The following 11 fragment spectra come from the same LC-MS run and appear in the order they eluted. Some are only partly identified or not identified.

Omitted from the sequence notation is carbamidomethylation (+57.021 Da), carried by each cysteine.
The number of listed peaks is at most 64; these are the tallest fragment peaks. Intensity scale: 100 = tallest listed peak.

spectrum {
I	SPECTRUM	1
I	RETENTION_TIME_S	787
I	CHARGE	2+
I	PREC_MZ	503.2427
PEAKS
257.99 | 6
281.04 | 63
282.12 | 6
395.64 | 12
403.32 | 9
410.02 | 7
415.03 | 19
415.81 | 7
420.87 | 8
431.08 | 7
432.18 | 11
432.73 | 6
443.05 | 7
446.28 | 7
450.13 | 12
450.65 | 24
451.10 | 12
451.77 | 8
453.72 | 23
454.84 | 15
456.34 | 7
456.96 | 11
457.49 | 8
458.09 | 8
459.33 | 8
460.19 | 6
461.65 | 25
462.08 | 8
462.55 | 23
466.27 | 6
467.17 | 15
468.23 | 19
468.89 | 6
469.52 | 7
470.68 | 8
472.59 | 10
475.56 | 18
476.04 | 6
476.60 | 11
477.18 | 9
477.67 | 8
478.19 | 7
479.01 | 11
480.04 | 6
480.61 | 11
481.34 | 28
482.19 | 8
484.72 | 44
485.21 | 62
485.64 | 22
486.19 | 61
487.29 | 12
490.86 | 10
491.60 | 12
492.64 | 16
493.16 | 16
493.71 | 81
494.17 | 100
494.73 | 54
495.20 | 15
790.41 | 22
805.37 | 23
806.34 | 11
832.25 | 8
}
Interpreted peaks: nothing assigned
Proposed peptides: unidentified

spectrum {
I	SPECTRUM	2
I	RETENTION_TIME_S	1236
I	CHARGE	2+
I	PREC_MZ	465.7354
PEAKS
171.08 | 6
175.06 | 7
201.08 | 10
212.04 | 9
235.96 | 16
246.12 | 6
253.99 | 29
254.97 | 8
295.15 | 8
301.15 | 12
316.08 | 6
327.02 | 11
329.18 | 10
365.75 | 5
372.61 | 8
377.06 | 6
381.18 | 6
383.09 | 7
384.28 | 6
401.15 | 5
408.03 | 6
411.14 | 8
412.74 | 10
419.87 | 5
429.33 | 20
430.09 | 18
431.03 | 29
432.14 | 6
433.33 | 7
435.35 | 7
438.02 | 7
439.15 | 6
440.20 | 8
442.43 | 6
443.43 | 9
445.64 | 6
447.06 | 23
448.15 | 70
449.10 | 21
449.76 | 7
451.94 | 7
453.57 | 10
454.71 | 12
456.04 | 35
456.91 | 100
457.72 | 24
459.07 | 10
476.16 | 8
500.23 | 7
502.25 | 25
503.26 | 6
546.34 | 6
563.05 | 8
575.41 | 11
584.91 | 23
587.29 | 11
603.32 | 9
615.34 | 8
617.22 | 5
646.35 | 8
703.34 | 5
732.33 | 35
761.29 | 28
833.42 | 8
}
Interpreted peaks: y1 +R 175.06; y2 +A 246.12; y4 +NA 431.03; y5 +A 502.25; y6 +L 615.34; y7^2 +E 372.61; b3 +ADE 316.08; b4 +L 429.33; b5 +A 500.23; b4-H2O 411.14; a4 401.15; p-H2O^2 456.91; y4 13C 432.14; y5 13C 503.26
Proposed peptides:
1. ADELANAAR (prob. 98%)
Modified residues: none
Matched intensity: 28%
Cleavages seen: 6 of 8

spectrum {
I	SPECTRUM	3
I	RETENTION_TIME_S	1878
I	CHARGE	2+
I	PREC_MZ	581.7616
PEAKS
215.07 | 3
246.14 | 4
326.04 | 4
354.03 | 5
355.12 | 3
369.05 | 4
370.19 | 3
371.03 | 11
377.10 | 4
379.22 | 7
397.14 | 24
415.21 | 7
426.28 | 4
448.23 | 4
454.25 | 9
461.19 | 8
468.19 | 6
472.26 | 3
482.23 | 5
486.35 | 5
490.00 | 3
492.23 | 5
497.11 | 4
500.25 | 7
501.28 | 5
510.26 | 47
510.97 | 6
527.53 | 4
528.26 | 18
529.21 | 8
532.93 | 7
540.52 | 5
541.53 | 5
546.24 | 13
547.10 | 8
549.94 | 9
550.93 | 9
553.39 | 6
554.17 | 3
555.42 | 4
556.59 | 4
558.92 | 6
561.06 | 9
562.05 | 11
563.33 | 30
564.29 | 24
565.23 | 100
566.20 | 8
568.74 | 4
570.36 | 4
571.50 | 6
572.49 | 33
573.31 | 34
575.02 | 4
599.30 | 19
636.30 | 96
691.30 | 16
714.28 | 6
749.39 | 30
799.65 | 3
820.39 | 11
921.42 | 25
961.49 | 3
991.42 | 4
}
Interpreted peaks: y2 +AR 246.14; y3 +M 377.10; y4 +A 448.23; y5 +D 563.33; y6 +Q 691.30; b4 472.26; y5-NH3 546.24; b4-H2O 454.25; p-H2O^2 572.49
Proposed peptides:
1. ENEVQDAMAR (prob. 80%)

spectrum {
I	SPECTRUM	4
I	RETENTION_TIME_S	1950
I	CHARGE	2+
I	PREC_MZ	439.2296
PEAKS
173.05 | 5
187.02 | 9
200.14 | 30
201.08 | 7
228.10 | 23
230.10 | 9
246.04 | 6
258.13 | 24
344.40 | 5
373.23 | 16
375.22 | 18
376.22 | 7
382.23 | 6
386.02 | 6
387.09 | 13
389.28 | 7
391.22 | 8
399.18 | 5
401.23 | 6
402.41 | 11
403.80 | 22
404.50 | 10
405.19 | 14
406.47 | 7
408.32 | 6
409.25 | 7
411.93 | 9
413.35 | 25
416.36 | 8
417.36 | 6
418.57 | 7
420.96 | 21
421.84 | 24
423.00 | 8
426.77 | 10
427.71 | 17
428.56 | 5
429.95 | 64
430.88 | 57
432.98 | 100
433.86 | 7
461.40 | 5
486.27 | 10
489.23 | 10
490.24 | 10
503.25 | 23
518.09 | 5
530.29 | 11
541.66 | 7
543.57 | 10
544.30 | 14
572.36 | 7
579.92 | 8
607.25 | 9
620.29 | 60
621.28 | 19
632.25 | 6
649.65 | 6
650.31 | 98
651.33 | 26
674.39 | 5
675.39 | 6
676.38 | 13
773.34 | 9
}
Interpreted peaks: y2 +AR 246.04; y5 +FQE 650.31; y6^2 +L 382.23; b2 +NL 228.10; b5 +FQE 632.25; a2 200.14; y3 or b3 375.22; b4-NH3 or y4-NH3 486.27; y4 or b4 503.25; p-H2O^2 429.95; y5 13C 651.33
Proposed peptides:
1. NLFQEAR (prob. 60%)

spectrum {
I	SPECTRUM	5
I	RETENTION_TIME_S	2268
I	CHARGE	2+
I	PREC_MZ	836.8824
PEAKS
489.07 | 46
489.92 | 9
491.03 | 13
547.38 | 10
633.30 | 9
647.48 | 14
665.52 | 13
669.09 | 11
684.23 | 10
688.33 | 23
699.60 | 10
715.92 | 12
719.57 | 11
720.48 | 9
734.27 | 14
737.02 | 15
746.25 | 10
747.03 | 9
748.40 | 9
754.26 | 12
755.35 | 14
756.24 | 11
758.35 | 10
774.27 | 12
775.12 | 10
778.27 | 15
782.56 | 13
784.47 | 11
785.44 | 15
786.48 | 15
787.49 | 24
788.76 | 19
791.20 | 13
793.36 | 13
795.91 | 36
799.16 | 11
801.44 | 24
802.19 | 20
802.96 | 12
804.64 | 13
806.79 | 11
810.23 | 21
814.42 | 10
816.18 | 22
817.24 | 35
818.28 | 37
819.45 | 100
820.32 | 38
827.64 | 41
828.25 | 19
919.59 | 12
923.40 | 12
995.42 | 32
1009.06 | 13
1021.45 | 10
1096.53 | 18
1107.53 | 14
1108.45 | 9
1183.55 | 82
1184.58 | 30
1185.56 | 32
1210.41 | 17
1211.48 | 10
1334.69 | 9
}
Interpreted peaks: y6 647.48; y7 +S 734.27; y9 +CT 995.42; y10 +T 1096.53; y11 +N 1210.41; y14^2 +GIE 755.35; p-H2O^2 827.64; y11 13C 1211.48
Proposed peptides:
1. YGIENTCTSGNTLSR (prob. 70%)

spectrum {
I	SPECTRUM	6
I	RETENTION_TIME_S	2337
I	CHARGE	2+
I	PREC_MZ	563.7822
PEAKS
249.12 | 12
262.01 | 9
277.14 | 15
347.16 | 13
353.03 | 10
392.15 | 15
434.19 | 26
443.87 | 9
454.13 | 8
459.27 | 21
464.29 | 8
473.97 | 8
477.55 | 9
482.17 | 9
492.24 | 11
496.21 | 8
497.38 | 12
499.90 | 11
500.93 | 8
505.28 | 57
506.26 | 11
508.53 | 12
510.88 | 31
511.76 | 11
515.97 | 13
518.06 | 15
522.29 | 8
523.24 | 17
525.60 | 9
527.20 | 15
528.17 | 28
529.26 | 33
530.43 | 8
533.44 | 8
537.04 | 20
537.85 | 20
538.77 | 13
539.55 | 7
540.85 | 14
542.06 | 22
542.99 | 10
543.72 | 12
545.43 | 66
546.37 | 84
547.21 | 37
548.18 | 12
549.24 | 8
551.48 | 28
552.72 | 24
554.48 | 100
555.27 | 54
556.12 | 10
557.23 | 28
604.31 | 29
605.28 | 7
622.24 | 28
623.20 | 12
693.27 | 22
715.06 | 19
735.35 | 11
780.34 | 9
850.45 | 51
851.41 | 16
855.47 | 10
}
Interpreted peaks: y3 +TAR 347.16; y4 +S 434.19; y5 +A 505.28; y6 +V 604.31; y7 +M 735.35; y8 +D 850.45; b2 +LY 277.14; b3 +D 392.15; b4 +M 523.24; b5 +V 622.24; b6 +A 693.27; b7 +S 780.34; a2 249.12; p-H2O^2 554.48; y5 13C 506.26; b5 13C 623.20; y8 13C 851.41
Proposed peptides:
1. LYDMVASTAR (prob. 95%)
Modified residues: none
Matched intensity: 35%
Cleavages seen: 6 of 9

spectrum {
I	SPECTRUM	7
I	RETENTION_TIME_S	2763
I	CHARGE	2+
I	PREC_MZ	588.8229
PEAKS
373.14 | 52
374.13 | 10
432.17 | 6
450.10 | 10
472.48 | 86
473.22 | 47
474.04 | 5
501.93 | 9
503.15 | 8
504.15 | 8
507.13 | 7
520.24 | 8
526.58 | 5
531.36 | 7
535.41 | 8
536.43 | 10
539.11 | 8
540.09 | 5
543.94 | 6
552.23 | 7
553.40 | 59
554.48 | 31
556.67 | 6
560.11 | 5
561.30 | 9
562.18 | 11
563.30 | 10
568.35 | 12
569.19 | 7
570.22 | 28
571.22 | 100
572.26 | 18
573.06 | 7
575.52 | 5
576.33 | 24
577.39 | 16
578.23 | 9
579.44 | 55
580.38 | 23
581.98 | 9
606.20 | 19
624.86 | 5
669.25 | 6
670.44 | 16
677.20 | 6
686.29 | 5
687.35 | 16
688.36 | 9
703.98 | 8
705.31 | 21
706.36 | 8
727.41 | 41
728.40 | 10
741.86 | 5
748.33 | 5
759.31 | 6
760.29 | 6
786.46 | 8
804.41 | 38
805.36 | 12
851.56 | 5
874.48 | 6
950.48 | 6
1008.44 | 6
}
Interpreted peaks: y3 +PTR 373.14; y5 +VV 571.22; y6 +V 670.44; y7 +G 727.41; y8 +F 874.48; y10^2 +AG 501.93; b5 450.10; b6 +G 507.13; b7 +V 606.20; b8 +V 705.31; b9 +V 804.41; y11-H2O^2 536.43; b5-H2O 432.17; b8-H2O 687.35; b9-H2O 786.46; p-H2O^2 579.44; y3 13C 374.13; y5 13C 572.26; b8-H2O 13C 688.36; b8 13C 706.36; y7 13C 728.40; b9 13C 805.36
Proposed peptides:
1. SSAGFGVVVPTR (prob. 98%)
Modified residues: none
Matched intensity: 47%
Cleavages seen: 7 of 11

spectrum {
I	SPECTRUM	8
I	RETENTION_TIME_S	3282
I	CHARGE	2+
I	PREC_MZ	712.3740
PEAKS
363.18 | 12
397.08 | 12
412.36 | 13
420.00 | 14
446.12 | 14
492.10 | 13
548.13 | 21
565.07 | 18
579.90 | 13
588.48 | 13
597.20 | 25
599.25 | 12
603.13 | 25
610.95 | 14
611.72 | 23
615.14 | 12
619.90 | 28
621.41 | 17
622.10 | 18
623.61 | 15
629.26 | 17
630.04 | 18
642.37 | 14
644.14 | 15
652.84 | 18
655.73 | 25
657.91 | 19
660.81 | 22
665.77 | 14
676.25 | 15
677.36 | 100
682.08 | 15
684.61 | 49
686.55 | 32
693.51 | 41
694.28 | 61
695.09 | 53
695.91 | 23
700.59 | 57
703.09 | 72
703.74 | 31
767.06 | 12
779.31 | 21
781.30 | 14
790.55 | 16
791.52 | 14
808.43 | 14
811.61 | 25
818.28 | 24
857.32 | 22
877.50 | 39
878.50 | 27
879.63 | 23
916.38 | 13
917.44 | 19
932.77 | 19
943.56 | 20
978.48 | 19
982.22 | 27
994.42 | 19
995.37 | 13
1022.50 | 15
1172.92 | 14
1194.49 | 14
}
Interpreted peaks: nothing assigned
Proposed peptides: no peptide assigned

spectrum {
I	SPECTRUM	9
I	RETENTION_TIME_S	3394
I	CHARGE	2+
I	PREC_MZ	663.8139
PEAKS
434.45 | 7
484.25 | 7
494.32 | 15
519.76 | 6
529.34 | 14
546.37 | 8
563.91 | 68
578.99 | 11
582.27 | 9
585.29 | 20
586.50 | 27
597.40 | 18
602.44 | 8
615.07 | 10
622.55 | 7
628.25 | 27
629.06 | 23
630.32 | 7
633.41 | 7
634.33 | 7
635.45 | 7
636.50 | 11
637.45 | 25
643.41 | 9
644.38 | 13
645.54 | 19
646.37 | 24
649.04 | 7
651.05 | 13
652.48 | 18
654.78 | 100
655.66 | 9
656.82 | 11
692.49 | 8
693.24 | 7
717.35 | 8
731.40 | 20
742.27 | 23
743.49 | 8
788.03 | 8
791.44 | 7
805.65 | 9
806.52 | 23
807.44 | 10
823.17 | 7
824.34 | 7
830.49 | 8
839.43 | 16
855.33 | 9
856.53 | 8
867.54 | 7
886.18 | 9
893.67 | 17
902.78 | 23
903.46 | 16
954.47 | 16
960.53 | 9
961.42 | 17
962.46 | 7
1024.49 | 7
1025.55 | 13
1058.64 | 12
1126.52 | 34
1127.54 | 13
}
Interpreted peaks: y6 742.27; y7 +I 855.33; y10^2 +IDW 635.45; b5 585.29; y8-NH3 1024.49; y9^2 or y5 578.99; p-H2O^2 654.78
Proposed peptides:
1. GIDWIYTSDEK (prob. 65%)

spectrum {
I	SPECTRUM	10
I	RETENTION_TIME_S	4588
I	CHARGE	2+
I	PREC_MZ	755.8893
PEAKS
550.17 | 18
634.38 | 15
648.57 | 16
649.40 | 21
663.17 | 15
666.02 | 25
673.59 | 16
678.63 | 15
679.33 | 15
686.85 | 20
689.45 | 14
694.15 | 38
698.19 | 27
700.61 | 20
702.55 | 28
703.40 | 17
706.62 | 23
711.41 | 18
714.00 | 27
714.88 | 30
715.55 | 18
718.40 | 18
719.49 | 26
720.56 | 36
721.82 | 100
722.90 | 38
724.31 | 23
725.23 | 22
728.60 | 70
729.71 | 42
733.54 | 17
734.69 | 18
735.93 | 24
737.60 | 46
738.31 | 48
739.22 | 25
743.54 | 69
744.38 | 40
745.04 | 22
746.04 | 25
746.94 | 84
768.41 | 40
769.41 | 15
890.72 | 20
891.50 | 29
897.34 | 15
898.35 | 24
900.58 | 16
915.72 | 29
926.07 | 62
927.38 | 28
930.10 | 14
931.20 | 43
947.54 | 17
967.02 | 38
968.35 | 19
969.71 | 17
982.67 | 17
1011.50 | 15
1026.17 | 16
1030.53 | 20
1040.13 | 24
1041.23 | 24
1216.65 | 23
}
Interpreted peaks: y6 711.41; y7 +G 768.41; y8 +F 915.72; y9 +D 1030.53; y11 +SV 1216.65; b6 743.54; p-H2O^2 746.94; b6 13C 744.38; y7 13C 769.41
Proposed peptides:
1. MYSVDFGPLNVLR (prob. 75%)

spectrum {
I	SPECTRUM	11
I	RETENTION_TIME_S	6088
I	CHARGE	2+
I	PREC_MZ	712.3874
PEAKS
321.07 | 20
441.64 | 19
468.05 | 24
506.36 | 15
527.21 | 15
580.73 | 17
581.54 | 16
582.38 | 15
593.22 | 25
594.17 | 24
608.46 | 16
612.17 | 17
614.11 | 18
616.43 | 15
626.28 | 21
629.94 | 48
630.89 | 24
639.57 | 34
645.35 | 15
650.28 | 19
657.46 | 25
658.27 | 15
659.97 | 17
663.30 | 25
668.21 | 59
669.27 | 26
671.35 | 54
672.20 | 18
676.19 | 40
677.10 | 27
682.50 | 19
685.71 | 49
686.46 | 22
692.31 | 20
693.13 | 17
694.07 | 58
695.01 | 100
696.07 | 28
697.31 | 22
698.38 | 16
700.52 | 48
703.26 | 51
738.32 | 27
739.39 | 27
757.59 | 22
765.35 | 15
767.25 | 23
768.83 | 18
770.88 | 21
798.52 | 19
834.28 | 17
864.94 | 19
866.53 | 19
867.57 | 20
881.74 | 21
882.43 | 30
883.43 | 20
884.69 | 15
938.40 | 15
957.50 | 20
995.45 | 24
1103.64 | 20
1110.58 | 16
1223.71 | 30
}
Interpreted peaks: y3 +SSK 321.07; y4 +F 468.05; y6 +SL 668.21; y7 +V 767.25; y8 +V 866.53; y9 +E 995.45; y10 +D 1110.58; y11 +L 1223.71; b10 1103.64; y6-H2O 650.28; b7-H2O 738.32; b9-H2O 938.40; p-H2O^2 703.26; y6 13C 669.27
Proposed peptides:
1. SILDEVVSLFSSK (prob. 98%)
Modified residues: none
Matched intensity: 23%
Cleavages seen: 8 of 12

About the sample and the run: Only two runs are present: one labelled as a control and one labelled 'PDSSalt', probably a salt treatment or a different sample type. Digestion enzyme: trypsin. Precursors were fragmented using CID. Fragment m/z values are accurate only to about 0.5.